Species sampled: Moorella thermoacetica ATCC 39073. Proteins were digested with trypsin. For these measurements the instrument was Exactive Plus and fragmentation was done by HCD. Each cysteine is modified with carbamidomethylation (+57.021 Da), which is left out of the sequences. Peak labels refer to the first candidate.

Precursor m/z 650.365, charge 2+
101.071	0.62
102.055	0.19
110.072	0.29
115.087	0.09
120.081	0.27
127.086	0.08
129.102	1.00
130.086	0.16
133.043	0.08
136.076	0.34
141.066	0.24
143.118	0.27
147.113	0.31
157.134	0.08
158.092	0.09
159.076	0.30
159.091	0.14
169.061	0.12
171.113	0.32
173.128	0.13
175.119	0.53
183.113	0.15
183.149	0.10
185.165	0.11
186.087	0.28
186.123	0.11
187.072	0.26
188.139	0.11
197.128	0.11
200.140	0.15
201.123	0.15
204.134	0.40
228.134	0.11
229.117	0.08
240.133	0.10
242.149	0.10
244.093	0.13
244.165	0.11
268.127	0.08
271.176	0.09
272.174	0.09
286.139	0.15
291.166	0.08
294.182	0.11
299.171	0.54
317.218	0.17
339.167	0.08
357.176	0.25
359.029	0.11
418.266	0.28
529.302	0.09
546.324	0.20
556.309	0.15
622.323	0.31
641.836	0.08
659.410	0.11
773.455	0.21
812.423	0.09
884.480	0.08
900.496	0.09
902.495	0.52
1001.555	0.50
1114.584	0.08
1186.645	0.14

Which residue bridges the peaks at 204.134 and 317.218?
Gap: 113.084 | Match: leucine or isoleucine (L/I) | Residue mass: 113.084

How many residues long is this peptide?
12 residues.

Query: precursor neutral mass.
Taking the proton mass 1.00728 off the m/z and then multiplying by 2 gives 1298.715 Da.

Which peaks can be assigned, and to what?
ion	m/z
y_1	147.113
y_2	204.134
y_3	317.218
y_4	418.266
y_5	546.324
y_6	659.410
y_7	773.455
y_8	902.495
y_9	1001.555
y_11	1186.645
b_2	171.113
b_3	299.171
y_1-H2O	129.102
y_1-NH3	130.086
y_2-H2O	186.123
y_5-NH3	529.302
y_8-H2O	884.480
y_10-H2O(2+)	556.309
a_2	143.118
a_3	271.176
int QVE-H2O	339.167
int QVE	357.176
imm Q	101.071
imm E	102.055

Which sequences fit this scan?
IGQVENIQTLGK (confidence 99%)

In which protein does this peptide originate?
Malonyl CoA-acyl carrier protein transacylase (Moth_0947, Q2RJX6), residues 292 to 303.

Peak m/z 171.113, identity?
m/z: 171.113 | Ion: b_2 | Description: the first 2 residues (IG), charge 1+

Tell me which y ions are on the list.
y1, y2, y3, y4, y5, y6, y7, y8, y9 and y11.